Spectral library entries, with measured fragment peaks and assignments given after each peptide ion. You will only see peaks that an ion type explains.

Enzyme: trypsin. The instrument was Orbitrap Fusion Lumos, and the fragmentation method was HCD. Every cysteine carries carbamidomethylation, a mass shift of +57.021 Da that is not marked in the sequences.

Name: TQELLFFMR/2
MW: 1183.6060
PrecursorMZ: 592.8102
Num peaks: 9
86.0968 999 imm L/I
120.0812 518 imm F
175.1191 186 y1
230.1141 433 b2
359.1571 225 b3
600.2977 282 y4
713.3816 242 y5
826.4659 218 y6
955.5078 539 y7
Estimated confidence: secure, 99%

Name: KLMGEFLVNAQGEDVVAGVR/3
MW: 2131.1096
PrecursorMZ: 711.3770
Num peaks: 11
120.0810 672 imm F
175.1186 363 y1
331.2094 178 y3
402.2466 285 y4
501.3157 455 y5
600.3847 177 y6
706.3665 283 b6
715.4115 306 y7
819.4456 467 b7
901.4758 999 y9
1029.5386 307 y10
Estimated confidence: secure, 99%

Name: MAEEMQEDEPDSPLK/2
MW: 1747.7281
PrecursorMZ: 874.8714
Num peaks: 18
129.1023 268 y1-H2O
147.1131 354 y1
175.0901 584 a2
201.0872 231 internal AE
203.0851 679 b2
259.0929 361 internal EE
330.1303 273 internal AEE
332.1281 570 b3
357.2502 549 y3
444.2821 366 y4
461.1711 565 b4
656.3627 999 y6
785.4055 358 y7
900.4315 628 y8
1029.4761 791 y9
1140.5098 295 y10-NH3
1157.5336 356 y10
1288.5748 429 y11
Estimated confidence: secure, 99%